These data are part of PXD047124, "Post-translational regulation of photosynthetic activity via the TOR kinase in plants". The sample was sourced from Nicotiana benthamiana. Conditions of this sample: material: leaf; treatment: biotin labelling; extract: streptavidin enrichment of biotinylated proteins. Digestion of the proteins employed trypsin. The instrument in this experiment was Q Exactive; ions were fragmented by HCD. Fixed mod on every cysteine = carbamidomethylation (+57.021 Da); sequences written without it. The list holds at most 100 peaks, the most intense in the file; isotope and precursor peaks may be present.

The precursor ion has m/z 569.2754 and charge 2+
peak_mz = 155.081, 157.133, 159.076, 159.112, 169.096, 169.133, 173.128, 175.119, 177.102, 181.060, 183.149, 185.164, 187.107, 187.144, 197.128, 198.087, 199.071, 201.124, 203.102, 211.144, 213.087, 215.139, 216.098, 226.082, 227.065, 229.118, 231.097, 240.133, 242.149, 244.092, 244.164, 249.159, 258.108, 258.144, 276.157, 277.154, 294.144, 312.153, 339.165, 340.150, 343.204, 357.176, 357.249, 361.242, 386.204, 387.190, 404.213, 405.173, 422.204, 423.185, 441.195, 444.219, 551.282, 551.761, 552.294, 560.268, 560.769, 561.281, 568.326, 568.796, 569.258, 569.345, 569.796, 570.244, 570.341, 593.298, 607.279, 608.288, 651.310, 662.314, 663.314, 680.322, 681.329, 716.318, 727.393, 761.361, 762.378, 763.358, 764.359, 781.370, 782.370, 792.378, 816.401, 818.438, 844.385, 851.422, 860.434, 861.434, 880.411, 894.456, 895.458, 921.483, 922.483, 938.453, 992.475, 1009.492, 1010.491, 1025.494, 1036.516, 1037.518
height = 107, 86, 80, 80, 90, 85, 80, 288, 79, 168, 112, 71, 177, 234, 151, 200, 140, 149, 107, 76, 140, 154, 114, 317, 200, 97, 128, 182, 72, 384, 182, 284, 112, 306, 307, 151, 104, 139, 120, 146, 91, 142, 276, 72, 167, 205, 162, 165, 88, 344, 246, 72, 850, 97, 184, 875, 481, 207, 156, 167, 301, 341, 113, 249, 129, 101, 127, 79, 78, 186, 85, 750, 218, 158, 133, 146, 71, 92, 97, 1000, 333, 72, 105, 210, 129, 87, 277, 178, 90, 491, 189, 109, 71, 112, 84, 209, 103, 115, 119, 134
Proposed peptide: QDLTEFQEK [0.99]
Chemical formula: C49H76N12O19
Monoisotopic mass: 1136.5350 Da
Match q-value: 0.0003
Observed mass: 1136.536 Da
Order taken from the database: Q1-D2, E8-K9
Assigned peaks:
mz,ion
781.370,y6
560.268,precursor-H2O++
551.282,y4
680.322,y5
894.456,y7
560.769,precursor-H2O++ iso1
244.092,b2
782.370,y6 iso1
226.082,b2-H2O
276.157,y2
258.144,y2-H2O
441.195,b4-NH3
187.144,internal LT-CO
681.329,y5 iso1
387.190,y3-NH3
227.065,b2-NH3
895.458,y7 iso1
662.314,y5-H2O
386.204,y3-H2O
405.173,internal EFQ
404.213,y3
716.318,b6-H2O
215.139,internal LT
197.128,internal LT-H2O
201.124,internal DL-CO
340.150,b3-NH3
357.176,b3
213.087,internal TE-H2O
844.385,b7-H2O
231.097,internal TE
339.165,b3-H2O
216.098,a2
258.108,internal QE
203.102,internal TE-CO
229.118,internal DL
763.358,y6-H2O
663.314,y5-H2O iso1